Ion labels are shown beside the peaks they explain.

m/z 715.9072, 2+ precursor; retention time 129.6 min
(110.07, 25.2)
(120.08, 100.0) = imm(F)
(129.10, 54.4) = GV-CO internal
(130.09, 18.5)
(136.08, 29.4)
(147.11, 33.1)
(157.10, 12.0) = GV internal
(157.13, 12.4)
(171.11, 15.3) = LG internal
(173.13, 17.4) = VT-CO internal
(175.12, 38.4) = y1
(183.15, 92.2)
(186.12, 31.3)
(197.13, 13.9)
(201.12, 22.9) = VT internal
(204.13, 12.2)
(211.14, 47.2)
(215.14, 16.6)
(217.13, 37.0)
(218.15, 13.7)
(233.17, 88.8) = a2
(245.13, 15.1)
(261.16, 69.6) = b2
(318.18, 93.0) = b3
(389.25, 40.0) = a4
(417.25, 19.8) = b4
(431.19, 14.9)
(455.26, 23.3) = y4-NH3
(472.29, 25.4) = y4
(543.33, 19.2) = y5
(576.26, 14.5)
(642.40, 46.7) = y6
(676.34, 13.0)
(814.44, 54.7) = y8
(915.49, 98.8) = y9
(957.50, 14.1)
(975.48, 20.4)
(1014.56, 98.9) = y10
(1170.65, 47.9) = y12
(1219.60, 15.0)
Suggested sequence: FLGVVTGDVAPSIR
ID confidence: confident, 99%
Also possible: none close
Formula: C65H107N17O19
Theoretical neutral mass: 1429.7929 Da
Mass error: +4.8 ppm
Intensity explained: 67%
Cleavages seen: 9 of 13
Protein match: WD_REPEATS_REGION domain-containing protein (CELE_Y45F10D.7, O62477)
Position in protein: 14-27
Order not shown by the fragments: F1-L2, G7-D8, P11-I13

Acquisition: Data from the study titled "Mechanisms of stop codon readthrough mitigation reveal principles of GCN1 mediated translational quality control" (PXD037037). The study's record names Caenorhabditis elegans and Homo sapiens. The protein sample was treated with trypsin for digestion. Spectra were acquired by HCD fragmentation; the instrument was Q Exactive HF.